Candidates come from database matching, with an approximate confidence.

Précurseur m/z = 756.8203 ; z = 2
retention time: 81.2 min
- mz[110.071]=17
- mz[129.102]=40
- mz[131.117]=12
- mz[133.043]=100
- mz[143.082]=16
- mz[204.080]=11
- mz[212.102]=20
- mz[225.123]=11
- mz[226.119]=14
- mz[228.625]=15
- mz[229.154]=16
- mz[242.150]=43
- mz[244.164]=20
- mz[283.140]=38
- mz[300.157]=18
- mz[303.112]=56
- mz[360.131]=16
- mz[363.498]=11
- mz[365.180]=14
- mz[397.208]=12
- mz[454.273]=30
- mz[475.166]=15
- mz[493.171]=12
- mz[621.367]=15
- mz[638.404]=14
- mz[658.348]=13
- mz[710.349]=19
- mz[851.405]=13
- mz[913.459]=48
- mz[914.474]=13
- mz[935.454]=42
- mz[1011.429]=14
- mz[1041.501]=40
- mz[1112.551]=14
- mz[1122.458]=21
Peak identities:
229.154 → y2
851.405 → y7
1011.429 → y8
143.082 → b2
303.112 → b3
454.273 → y4-H3PO4
638.404 → y6-H3PO4
913.459 → y8-H3PO4
1041.501 → y9-H3PO4
1122.458 → y9-NH3
1112.551 → y10-H3PO4
300.157 → int. DAL
360.131 → int. C[+57.0215]AQ
133.043 → immonium C(cam)
Possible identities:
1. AAC[+57.0215]AQC[+57.0215]DALRS[+79.9663]PI 99%
PTMs: carbamidomethylation on C3, carbamidomethylation on C6 and phosphorylation on S11 | Molecular formula: C57H98N19O23PS2 | Theoretical neutral mass: 1511.6262 Da | Cleavages seen: 5 of 12 | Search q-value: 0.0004 | Taxon: Caenorhabditis elegans | Precursor neutral mass: 1511.626 Da

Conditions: Sample origin: Caenorhabditis elegans. Sample conditions: material: whole animals, neuronal proteins labelled by TurboID; genotype: pan-neuronal pkc-1(A160E) gain of function; pan-neuronal TurboID; time: young adult; extract: streptavidin-enriched proteins, phosphopeptides. The proteins underwent trypsin digestion. Fragmentation was carried out by HCD, with Q Exactive HF as the instrument.